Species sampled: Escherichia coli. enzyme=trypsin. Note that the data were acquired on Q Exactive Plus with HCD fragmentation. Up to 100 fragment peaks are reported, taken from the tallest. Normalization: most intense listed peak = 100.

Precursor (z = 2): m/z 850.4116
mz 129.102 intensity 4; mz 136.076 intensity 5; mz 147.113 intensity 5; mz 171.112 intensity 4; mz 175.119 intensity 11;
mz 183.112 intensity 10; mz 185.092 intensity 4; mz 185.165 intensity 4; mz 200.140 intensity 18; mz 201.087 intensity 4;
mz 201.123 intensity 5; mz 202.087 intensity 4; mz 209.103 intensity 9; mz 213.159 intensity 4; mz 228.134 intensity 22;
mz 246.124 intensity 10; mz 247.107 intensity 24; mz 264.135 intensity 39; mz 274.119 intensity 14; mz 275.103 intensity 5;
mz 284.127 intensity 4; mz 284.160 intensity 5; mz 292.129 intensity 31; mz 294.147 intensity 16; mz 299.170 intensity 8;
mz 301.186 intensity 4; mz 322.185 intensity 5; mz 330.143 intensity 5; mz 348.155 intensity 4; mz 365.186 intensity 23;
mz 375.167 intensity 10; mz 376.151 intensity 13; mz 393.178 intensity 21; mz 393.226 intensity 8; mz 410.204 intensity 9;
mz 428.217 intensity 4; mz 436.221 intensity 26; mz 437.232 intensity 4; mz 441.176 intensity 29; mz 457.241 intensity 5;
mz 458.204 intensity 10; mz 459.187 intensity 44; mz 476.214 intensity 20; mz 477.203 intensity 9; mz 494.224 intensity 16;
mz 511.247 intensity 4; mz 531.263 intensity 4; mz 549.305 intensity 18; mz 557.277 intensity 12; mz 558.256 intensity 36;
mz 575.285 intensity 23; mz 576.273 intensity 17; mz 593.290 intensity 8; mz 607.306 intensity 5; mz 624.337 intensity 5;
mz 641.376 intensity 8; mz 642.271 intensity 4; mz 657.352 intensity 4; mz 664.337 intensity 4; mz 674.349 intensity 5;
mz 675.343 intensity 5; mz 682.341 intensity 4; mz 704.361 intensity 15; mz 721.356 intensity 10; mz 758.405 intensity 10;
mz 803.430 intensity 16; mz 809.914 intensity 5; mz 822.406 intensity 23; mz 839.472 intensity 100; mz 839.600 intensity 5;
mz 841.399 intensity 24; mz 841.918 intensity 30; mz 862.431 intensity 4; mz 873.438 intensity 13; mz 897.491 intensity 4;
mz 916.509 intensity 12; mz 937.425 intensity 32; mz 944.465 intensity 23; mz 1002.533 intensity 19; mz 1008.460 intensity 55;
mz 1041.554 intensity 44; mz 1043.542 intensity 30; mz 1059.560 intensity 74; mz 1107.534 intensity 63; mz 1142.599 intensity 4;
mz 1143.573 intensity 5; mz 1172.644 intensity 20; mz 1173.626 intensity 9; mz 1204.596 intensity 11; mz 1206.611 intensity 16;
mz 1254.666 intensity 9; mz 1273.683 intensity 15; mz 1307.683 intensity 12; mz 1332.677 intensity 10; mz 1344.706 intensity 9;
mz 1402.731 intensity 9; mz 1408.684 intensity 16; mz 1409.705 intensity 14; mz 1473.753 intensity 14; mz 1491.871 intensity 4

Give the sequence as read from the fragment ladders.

Precursor at m/z 850.4116 and 2+, hence neutral mass 1698.809 Da.

Here is the y series, read from the C-terminus and starting from water plus a proton (19.018):
y1 147.113: +128.095 = K
y2 294.147: +147.034 = M(+15.99)
y3 365.186: +71.039 = A
y4 436.221: +71.035 = A
y5 549.305: +113.084 = L/I
y6 664.337: +115.032 = D
y7 721.356: +57.019 = G
y8 822.406: +101.050 = T
y9 937.425: +115.019 = D
y10 1008.460: +71.035 = A
y11 1107.534: +99.074 = V
y12 1206.611: +99.077 = V
Gap between the last y ion and the whole peptide (MH+): 493.20 = unidentified residues

The b-ion series, read from the N-terminus, with a start of 1.007 (one proton):
b2 292.129: +291.122 = possibly Q + Y
b3 393.178: +101.049 = T
b4 494.224: +101.046 = T
b5 593.290: +99.066 = V

These singly charged ions give only part of the sequence: <gap 291.122>TTVVADTGDLAAM[Oxidation]K. Read L as L or I.

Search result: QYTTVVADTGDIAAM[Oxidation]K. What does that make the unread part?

291.122 Da is QY, whose residues add up to 291.122.
The peptide's calculated mass is 1698.813 Da.

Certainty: 0.99
Annotation: 147.113 (y1), 294.147 (y2), 365.186 (y3), 436.221 (y4), 549.305 (y5), 664.337 (y6), 721.356 (y7), 822.406 (y8), 937.425 (y9), 1008.460 (y10), 1107.534 (y11), 1206.611 (y12), 1408.684 (y14), 292.129 (b2), 393.178 (b3), 494.224 (b4), 593.290 (b5), 129.102 (y1-18), 301.186 (y3-64), 348.155 (y3-17), 657.352 (y7-64), 758.405 (y8-64), 944.465 (y10-64), 1043.542 (y11-64), 1142.599 (y12-64), 1344.706 (y14-64), 274.119 (b2-18), 275.103 (b2-17), 375.167 (b3-18), 376.151 (b3-17), 476.214 (b4-18), 477.203 (b4-17), 575.285 (b5-18), 576.273 (b5-17), 674.349 (b6-18), 675.343 (b6-17), 264.135 (a2), 841.399 (prec-18^2+), 136.076 (immonium Y)